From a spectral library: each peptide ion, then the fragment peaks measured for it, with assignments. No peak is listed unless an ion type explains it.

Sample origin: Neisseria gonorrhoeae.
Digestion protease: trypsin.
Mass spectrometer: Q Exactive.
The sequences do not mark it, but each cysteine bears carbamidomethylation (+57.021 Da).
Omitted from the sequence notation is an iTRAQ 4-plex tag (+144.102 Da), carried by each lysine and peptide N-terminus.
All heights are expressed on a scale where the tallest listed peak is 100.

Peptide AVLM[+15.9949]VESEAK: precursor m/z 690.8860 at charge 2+
'145.109' '28' cleaved tag, '188.152' '35' a1, '216.147' '81' b1, '261.126' '3' internal LM[+15.9949], '287.220' '29' a2, '291.215' '60' y1, '315.215' '89' b2, '362.252' '84' y2
'400.305' '21' a3, '428.299' '62' b3, '473.284' '10' y3-H2O, '491.294' '21' y3, '511.337' '42' b4-CH4SO, '560.318' '4' y4-H2O, '575.335' '41' b4, '578.328' '64' y4
'610.403' '6' b5-CH4SO, '674.407' '13' b5, '707.369' '56' y5, '739.451' '11' b6-CH4SO, '788.426' '3' y6-H2O, '803.444' '9' b6, '806.437' '68' y6, '889.474' '100' y7-CH4SO
'953.472' '18' y7, '1001.515' '4' b8-H2O, '1002.558' '66' y8-CH4SO, '1019.525' '2' b8, '1066.563' '17' y8, '1101.630' '33' y9-CH4SO, '1165.630' '11' y9, '1380.768' '94' precursor
How sure: 99%

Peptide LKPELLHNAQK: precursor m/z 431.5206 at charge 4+
'110.072' '53' Imm-H, '145.109' '16' cleaved tag, '199.107' '3' internal PE-CO, '227.103' '6' internal PE, '230.199' '3' a1, '252.110' '3' internal HN, '291.215' '29' y1, '340.186' '4' internal PEL
'362.696' '2' y5-NH3²⁺, '370.257' '4' internal KP, '401.263' '6' y2-H2O, '402.247' '23' y2-NH3, '411.926' '3' b8³⁺, '419.275' '9' y2, '490.311' '17' y3, '499.300' '3' internal KPE
'502.389' '6' a2, '530.396' '22' b2, '587.329' '12' y4-NH3, '604.354' '12' y4, '612.386' '8' internal KPEL, '728.487' '25' a4, '741.415' '2' y5, '756.487' '100' b4
'841.577' '32' a5, '869.570' '68' b5, '982.659' '24' b6, '1119.708' '3' b7
How sure: 99%

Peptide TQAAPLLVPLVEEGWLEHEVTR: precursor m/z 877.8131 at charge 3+
'110.072' '3' Imm-H, '145.109' '7' cleaved tag, '175.119' '6' y1, '183.149' '21' internal PL-CO, '211.144' '23' internal PL, '229.118' '5' internal VE, '246.157' '4' b1, '267.109' '5' internal EH
'310.212' '6' internal LVP, '324.228' '6' internal PLL, '366.177' '3' internal HEV, '373.149' '5' internal EGW, '374.216' '8' b2, '375.237' '4' y3, '417.258' '4' a3, '439.257' '3' internal PLVE
'445.254' '32' b3, '488.298' '4' a4, '504.277' '6' y4, '516.290' '98' b4, '613.343' '12' b5, '641.337' '20' y5, '698.433' '5' a6, '726.427' '62' b6
'770.377' '11' y6, '811.521' '4' a7, '839.514' '44' b7, '883.465' '17' y7, '938.582' '25' b8, '1069.545' '9' y8, '1126.565' '38' y9, '1255.608' '24' y10
'1366.642' '6' y11-H2O, '1384.650' '38' y11, '1483.713' '19' y12, '1596.803' '5' y13, '1676.841' '5' y14-NH3, '1693.860' '100' y14
How sure: 99%

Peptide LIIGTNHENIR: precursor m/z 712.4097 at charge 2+
'110.072' '42' Imm-H, '145.109' '41' cleaved tag, '175.119' '11' y1, '230.199' '21' a1, '258.194' '52' b1, '343.284' '6' a2, '371.278' '31' b2, '402.246' '13' y3
'484.361' '7' b3, '531.287' '7' y4, '668.348' '11' y5, '782.387' '10' y6, '883.437' '18' y7, '923.439' '12' y8-NH3, '940.459' '100' y8, '1036.521' '8' y9-NH3
'1053.545' '100' y9, '1149.608' '8' y10-NH3, '1166.627' '79' y10, '1423.813' '56' precursor
How sure: 99%